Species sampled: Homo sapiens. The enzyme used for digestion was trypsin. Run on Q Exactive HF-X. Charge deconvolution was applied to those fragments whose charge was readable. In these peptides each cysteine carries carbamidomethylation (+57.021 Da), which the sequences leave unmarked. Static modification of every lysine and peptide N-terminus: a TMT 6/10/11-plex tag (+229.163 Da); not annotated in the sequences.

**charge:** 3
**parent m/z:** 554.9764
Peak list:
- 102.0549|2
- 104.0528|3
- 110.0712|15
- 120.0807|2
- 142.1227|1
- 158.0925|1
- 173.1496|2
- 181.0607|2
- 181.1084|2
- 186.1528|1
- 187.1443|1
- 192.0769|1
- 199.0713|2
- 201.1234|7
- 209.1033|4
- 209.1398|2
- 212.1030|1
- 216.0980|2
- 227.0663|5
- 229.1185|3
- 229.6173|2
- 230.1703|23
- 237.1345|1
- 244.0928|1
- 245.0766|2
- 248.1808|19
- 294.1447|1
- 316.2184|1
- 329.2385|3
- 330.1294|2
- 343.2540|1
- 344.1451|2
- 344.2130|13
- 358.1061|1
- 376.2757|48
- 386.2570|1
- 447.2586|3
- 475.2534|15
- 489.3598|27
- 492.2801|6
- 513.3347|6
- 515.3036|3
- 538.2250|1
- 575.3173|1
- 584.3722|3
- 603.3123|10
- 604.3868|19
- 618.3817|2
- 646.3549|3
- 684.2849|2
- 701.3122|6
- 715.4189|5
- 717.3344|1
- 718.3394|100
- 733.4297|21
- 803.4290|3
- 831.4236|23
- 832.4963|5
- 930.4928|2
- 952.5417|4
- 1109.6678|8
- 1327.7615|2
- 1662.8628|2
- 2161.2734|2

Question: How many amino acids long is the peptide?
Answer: The peptide has 10 residues.

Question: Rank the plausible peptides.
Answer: NMQDLVEDLK
Match probability: 99%

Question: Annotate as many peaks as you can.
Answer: {"102.05": "imm. E", "104.05": "imm. M", "201.12": "internal-DL-CO", "216.10": "internal-QD-CO", "227.07": "internal-ED-H2O", "229.12": "internal-DL", "230.17": "whole tag", "244.09": "internal-QD", "245.08": "internal-ED", "316.22": "a1", "344.15": "internal-VED", "344.21": "b1", "376.28": "y1", "447.26": "a2", "475.25": "b2", "489.36": "y2", "575.32": "a3", "603.31": "b3", "604.39": "y3", "701.31": "b4-NH3", "715.42": "y4-H2O", "718.34": "b4", "733.43": "y4", "803.43": "a5", "831.42": "b5", "832.50": "y5", "930.49": "b6"}

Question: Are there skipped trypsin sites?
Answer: Count: 0.

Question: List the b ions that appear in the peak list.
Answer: b1, b2, b3, b4, b5 and b6.

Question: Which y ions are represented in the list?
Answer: y1, y2, y3, y4 and y5.